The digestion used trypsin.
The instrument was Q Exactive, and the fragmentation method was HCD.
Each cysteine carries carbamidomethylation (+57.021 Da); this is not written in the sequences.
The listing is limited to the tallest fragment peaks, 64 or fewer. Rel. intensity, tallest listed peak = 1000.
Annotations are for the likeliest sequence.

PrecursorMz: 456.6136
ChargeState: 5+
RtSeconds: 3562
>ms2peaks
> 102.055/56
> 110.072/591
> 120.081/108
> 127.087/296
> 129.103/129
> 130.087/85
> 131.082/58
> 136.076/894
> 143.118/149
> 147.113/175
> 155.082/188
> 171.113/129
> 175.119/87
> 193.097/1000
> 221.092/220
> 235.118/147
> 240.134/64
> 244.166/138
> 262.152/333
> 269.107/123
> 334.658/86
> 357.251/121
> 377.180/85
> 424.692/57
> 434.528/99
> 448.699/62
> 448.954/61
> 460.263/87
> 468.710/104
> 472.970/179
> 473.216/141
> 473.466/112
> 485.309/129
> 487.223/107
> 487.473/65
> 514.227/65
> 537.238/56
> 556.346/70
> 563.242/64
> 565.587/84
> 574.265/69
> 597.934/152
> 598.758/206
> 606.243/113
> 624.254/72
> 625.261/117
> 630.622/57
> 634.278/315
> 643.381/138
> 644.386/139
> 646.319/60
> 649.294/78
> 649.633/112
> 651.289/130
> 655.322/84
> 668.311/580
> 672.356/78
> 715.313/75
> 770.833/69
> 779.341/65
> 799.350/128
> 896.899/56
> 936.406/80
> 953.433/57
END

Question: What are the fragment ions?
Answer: 175.119 is y(1), 262.152 is y(2), 377.180 is y(3), 668.311 is y(6), 334.658 is y(6)^2, 799.350 is y(7), 936.406 is y(8), 468.710 is y(8)^2, 537.238 is y(9)^2, 651.289 is y(11)^2, 434.528 is y(11)^3, 715.313 is y(13)^2, 779.341 is y(14)^2, 565.587 is y(15)^3, 597.934 is y(16)^3, 649.294 is y(18)^3, 221.092 is b(2), 770.833 is y(14)-NH3^2, 193.097 is a(2), 127.087 is internal GP-CO, 143.118 is internal LG-CO, 155.082 is internal GP, 171.113 is internal LG, 235.118 is internal PH, 269.107 is internal MH, 110.072 is H immonium, 136.076 is Y immonium, 649.633 is y(18)^3 13C

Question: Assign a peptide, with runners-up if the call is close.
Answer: GYLGPPHQGAPMHHMPGHDSR
Est. probability: 99%